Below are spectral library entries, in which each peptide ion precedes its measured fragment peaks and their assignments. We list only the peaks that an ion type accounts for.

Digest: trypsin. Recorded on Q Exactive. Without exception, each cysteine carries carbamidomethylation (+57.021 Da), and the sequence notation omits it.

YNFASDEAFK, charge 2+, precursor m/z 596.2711
mz[129.102]=15 = y1-H2O
mz[130.086]=11 = y1-NH3
mz[136.076]=100 = imm Y
mz[147.113]=11 = y1
mz[203.066]=6 = int. SD
mz[250.118]=4 = a2
mz[261.088]=10 = b2-NH3
mz[278.114]=24 = b2
mz[294.181]=19 = y2
mz[316.114]=4 = int. DEA
mz[332.111]=8 = int. SDE
mz[365.217]=11 = y3
mz[403.147]=12 = int. ASDE
mz[494.261]=5 = y4
mz[696.320]=14 = y6
mz[767.353]=11 = y7
mz[914.421]=7 = y8
Est. probability: 99%

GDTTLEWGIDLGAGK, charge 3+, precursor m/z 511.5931
mz[129.103]=54 = y1-H2O
mz[130.087]=33 = y1-NH3
mz[143.118]=34 = int. GI-CO
mz[145.061]=12 = a2
mz[147.113]=40 = y1
mz[159.092]=100 = imm W
mz[171.113]=9 = int. GI
mz[173.056]=13 = b2
mz[186.124]=14 = y2-H2O
mz[187.145]=13 = int. TL-CO
mz[197.129]=8 = int. TL-H2O
mz[201.124]=32 = int. ID-CO
mz[204.135]=61 = y2
mz[215.139]=28 = int. TL
mz[229.118]=18 = int. ID
mz[243.135]=9 = int. LE
mz[275.172]=26 = y3
mz[286.138]=33 = int. GID
mz[332.194]=64 = y4
mz[357.138]=12 = b4-H2O
mz[445.277]=53 = y5
mz[560.306]=86 = y6
mz[673.387]=12 = y7
mz[730.412]=31 = y8
Est. probability: 99%